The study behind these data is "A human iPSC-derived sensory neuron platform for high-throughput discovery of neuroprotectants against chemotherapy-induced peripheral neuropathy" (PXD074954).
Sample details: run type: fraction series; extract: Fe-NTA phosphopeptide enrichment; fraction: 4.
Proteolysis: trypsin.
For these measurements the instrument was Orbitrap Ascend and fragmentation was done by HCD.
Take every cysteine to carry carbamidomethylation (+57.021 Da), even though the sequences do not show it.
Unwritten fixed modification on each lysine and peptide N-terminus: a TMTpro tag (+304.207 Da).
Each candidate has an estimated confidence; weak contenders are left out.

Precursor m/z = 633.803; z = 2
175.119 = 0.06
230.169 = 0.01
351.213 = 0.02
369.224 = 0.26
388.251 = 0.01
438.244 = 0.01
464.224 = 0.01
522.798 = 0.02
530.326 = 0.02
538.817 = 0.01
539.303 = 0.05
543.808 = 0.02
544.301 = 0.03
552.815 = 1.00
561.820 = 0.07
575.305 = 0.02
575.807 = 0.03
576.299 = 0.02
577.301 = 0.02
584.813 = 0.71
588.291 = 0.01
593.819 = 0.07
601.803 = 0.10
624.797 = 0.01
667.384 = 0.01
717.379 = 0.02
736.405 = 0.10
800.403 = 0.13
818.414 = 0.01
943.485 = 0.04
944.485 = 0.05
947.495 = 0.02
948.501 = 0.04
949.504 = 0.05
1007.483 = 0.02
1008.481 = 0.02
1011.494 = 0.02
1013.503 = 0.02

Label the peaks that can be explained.
  175.12 y1 +R
  369.22 y3 +PP
  351.21 y3-H2O
  438.24 y4-H3PO4
  575.31 y5-H3PO4
  717.38 y7-H3PO4
  530.33 b3-CH4SO
  667.38 b4-CH4SO
  800.40 b5-H3PO4
  584.81 prec-H3PO4++
  601.80 prec-CH4SO++
  624.80 prec-H2O++

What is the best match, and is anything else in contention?
M[+15.9949]AAHS[+79.9663]PPR (prob. 0.99)

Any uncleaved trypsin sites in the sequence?
It has none.

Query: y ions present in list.
y1 and y3.

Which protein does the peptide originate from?
Protein tweety homolog 2 (TTYH2, Q9BSA4), residues 440 to 447.